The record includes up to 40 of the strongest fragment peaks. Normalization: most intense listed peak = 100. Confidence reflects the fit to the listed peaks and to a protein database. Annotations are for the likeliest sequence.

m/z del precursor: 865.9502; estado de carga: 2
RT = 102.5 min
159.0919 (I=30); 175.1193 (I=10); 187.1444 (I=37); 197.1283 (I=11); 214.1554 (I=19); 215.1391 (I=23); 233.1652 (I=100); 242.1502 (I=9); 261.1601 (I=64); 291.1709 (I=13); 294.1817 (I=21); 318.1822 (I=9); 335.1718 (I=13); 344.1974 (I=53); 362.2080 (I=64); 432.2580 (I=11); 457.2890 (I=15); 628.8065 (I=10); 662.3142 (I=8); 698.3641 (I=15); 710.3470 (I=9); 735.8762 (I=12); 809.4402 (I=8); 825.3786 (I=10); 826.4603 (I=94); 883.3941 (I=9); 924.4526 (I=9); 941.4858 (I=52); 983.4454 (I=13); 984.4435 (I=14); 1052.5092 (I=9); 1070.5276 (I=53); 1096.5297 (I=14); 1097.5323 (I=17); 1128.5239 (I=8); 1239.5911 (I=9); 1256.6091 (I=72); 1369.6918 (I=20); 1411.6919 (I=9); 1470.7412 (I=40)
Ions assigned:
294.18,y_2 +FK
826.46,y_6
941.49,y_7 +D
1070.53,y_8 +E
1256.61,y_9 +W
628.81,y_9²⁺
1369.69,y_10 +L
1470.74,y_11 +T
735.88,y_11²⁺
261.16,b_2 +FI
362.21,b_3 +T
924.45,y_7-NH3
1052.51,y_8-H2O
1239.59,y_9-NH3
344.20,b_3-H2O
233.17,a_2
187.14,int IT-CO
197.13,int IT-H2O
215.14,int IT
159.09,Imm-W
ID: FITLWEDNRVYFK [99%]
Mods: none; Formula: C84H119N19O21; Calculated monoisotopic mass: 1729.8828 Da; Bonds covered: 7 of 12; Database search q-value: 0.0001; Organism: Bombyx mori; Measured neutral mass: 1729.886 Da

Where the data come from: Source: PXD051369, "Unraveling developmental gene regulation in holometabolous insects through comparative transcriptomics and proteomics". The sample was sourced from Bombyx mori. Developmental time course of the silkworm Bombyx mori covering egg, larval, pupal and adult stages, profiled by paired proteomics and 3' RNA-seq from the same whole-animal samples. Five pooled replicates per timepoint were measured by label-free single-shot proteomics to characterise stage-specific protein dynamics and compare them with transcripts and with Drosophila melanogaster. The sample: material: whole animal; time: egg, freshly laid (white); stage: egg. The sample was digested using trypsin. These are HCD spectra acquired on Orbitrap Exploris 480.